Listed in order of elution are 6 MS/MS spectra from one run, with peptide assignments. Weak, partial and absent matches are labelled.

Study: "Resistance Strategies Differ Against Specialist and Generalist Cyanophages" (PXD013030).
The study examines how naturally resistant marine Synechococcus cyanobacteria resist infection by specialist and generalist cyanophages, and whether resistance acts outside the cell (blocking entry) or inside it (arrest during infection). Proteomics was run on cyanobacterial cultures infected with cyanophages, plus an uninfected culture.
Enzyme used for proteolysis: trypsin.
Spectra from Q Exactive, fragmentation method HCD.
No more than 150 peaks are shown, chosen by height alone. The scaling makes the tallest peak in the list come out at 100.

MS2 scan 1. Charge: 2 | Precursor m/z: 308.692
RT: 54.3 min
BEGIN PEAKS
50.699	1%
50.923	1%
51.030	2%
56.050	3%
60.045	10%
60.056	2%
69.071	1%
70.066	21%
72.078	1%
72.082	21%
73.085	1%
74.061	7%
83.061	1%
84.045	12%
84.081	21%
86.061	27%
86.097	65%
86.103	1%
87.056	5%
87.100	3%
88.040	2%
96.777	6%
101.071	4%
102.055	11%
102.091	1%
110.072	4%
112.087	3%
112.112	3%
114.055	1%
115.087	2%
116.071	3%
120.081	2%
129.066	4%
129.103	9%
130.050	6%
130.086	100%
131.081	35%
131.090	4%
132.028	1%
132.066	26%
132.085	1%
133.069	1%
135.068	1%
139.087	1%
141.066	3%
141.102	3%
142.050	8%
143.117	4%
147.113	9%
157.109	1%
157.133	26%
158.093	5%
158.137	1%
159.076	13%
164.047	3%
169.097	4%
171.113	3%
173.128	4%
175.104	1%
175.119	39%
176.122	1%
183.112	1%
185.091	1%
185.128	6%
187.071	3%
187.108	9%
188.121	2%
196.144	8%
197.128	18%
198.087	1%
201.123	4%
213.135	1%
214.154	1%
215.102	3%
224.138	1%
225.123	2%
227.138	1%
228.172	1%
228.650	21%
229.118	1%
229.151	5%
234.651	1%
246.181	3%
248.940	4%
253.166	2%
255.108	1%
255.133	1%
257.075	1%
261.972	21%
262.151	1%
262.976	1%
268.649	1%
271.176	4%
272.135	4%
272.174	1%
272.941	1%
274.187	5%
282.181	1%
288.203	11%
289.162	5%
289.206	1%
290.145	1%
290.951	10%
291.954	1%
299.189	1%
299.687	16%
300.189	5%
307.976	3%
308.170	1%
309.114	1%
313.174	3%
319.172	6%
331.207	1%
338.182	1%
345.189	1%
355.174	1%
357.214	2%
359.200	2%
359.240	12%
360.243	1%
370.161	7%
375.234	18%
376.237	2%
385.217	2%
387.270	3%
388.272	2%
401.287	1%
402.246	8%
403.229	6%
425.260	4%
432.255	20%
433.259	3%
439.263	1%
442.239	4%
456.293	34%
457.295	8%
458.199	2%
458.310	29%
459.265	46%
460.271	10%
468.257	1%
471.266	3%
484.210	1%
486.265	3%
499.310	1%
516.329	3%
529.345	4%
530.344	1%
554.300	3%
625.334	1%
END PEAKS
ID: no peptide assigned

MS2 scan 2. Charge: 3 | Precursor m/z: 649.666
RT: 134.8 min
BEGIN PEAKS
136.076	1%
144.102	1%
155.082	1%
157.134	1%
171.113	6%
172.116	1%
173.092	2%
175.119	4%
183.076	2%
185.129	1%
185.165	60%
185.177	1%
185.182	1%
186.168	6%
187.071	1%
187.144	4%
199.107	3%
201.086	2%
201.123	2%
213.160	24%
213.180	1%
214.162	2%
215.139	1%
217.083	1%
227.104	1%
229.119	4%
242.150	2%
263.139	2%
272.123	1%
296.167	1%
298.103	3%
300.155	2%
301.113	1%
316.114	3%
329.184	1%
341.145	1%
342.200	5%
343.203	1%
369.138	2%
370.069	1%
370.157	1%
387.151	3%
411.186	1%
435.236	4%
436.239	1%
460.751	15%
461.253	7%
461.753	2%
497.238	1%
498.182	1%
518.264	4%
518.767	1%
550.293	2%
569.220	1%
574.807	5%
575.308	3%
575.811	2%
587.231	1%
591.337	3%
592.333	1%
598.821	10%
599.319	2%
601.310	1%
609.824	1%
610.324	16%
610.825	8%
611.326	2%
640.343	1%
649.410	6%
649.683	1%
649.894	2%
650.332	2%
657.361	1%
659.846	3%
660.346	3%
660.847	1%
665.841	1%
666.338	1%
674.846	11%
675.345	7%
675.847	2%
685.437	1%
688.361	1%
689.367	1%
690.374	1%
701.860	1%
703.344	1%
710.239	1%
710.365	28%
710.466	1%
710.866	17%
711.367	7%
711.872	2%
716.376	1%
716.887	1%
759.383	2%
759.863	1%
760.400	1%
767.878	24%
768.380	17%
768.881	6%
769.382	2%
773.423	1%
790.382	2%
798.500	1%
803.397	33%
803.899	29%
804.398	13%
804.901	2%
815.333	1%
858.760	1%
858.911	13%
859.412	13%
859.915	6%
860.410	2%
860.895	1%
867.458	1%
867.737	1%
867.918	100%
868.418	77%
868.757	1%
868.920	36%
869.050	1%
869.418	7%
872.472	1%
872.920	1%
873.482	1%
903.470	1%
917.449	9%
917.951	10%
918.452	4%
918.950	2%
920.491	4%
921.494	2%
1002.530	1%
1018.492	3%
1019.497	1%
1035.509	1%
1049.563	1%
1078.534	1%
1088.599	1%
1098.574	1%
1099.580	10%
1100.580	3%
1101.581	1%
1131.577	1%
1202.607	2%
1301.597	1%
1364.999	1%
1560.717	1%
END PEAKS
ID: no confident match

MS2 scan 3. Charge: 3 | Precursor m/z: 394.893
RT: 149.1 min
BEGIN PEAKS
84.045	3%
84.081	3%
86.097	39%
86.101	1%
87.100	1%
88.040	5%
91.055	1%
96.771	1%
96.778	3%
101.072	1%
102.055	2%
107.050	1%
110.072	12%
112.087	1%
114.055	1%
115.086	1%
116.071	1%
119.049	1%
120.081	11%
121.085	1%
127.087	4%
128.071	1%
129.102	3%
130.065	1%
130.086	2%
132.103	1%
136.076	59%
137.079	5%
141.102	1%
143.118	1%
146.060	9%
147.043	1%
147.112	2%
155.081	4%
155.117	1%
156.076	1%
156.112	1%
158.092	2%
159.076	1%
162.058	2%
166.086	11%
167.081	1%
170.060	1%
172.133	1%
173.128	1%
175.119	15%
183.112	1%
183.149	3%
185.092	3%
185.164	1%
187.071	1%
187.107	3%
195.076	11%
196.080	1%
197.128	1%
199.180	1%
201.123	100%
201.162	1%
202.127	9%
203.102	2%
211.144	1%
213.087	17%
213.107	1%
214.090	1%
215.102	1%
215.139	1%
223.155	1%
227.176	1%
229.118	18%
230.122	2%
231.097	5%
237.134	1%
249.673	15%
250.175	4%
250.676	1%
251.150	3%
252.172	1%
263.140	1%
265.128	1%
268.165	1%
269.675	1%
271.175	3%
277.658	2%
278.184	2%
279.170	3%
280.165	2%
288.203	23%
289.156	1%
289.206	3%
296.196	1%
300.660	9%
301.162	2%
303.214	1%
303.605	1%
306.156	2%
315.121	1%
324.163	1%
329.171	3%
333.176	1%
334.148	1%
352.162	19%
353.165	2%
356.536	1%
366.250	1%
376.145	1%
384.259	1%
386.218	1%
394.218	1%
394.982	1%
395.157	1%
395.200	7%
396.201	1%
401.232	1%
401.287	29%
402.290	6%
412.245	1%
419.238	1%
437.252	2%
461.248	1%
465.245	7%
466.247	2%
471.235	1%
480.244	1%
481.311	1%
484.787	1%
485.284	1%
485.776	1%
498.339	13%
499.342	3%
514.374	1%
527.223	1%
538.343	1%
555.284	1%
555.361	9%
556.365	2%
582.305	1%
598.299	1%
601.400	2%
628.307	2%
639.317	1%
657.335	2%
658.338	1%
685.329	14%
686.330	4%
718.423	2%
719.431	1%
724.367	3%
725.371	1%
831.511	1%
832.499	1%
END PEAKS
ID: unassigned

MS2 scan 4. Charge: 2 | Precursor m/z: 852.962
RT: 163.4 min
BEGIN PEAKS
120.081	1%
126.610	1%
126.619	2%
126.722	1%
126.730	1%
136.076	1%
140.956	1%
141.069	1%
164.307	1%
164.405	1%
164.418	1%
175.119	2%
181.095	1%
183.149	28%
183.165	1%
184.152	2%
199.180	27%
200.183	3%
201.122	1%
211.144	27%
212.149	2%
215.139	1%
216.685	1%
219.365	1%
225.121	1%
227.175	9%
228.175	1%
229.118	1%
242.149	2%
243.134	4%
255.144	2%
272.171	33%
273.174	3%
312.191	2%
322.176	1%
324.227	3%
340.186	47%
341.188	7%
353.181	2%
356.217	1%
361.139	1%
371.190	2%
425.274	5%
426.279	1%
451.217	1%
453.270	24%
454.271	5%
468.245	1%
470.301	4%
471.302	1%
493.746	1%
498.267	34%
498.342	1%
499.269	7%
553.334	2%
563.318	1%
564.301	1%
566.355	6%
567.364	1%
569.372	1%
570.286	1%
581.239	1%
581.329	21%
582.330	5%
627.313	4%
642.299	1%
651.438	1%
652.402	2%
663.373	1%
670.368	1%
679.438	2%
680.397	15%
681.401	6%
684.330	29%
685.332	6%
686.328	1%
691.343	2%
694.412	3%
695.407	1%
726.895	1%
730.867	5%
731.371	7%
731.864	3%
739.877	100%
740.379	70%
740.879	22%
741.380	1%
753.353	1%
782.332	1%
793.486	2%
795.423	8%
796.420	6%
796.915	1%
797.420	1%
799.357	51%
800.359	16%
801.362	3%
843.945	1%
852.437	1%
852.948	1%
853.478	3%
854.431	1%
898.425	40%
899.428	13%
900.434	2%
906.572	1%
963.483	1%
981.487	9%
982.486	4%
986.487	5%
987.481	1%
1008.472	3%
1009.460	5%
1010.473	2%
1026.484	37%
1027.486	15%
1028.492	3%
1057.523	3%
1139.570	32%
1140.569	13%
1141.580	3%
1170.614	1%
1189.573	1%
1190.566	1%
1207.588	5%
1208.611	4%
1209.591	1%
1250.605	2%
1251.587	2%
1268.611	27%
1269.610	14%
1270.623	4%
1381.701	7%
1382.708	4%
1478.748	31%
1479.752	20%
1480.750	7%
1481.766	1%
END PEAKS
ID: no peptide assigned

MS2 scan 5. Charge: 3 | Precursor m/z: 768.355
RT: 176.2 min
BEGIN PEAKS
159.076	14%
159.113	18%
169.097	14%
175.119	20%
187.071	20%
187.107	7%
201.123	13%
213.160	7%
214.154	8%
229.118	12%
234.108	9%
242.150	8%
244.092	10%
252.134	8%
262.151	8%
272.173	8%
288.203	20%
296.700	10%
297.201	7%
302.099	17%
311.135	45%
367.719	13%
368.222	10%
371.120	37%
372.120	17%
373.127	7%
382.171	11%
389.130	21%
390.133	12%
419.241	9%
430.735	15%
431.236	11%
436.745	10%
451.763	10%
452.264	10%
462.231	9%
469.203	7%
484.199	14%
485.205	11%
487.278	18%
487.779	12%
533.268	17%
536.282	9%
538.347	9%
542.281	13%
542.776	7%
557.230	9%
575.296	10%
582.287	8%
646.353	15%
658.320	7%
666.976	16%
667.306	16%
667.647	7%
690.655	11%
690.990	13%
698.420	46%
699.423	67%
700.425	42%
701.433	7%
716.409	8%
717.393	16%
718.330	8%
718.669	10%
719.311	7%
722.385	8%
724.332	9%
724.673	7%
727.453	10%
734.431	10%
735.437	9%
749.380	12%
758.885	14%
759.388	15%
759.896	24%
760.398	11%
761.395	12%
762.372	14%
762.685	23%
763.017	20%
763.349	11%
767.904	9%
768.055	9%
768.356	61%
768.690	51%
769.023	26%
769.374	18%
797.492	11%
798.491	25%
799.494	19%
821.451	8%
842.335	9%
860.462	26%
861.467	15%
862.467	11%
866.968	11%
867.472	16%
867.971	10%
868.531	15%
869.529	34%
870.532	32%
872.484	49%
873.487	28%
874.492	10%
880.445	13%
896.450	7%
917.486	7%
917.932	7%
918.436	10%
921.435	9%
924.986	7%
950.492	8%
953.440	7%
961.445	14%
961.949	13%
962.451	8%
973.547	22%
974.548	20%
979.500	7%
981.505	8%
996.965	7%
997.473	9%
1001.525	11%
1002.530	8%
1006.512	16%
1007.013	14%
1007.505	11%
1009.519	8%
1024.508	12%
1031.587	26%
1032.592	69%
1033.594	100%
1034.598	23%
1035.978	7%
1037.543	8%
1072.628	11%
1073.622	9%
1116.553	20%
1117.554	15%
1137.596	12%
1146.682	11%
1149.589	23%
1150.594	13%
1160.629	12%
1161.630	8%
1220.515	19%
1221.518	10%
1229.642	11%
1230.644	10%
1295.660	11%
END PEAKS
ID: no confident match

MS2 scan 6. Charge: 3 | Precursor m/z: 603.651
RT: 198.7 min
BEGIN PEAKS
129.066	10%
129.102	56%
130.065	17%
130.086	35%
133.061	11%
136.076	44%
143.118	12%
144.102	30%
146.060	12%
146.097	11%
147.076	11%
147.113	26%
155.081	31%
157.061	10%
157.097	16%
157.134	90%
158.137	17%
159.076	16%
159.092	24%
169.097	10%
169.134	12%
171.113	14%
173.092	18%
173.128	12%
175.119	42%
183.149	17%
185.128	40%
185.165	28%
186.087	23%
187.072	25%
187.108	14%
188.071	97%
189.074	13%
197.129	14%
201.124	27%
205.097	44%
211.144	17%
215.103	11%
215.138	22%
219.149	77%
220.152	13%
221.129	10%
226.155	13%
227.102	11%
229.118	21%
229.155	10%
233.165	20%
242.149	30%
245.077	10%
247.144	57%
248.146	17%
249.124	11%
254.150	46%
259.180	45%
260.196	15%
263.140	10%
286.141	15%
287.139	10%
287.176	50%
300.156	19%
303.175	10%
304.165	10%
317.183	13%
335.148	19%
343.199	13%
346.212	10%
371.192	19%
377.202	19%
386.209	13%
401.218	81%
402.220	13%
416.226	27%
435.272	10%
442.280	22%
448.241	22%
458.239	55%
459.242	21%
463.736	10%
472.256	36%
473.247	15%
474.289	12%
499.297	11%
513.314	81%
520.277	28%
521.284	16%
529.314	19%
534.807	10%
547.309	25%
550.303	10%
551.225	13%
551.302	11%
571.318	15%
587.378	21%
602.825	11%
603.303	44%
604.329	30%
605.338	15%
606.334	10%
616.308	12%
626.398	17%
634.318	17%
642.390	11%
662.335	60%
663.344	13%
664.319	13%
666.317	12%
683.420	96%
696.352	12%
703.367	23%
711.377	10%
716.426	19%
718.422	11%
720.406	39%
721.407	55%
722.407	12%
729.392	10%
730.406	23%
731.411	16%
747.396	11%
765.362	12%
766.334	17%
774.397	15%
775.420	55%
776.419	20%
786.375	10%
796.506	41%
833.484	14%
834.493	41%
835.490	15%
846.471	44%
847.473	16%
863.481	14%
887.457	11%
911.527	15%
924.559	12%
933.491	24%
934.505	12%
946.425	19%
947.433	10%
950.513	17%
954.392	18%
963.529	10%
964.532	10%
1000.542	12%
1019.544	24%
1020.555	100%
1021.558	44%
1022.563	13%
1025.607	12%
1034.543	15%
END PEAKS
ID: no peptide assigned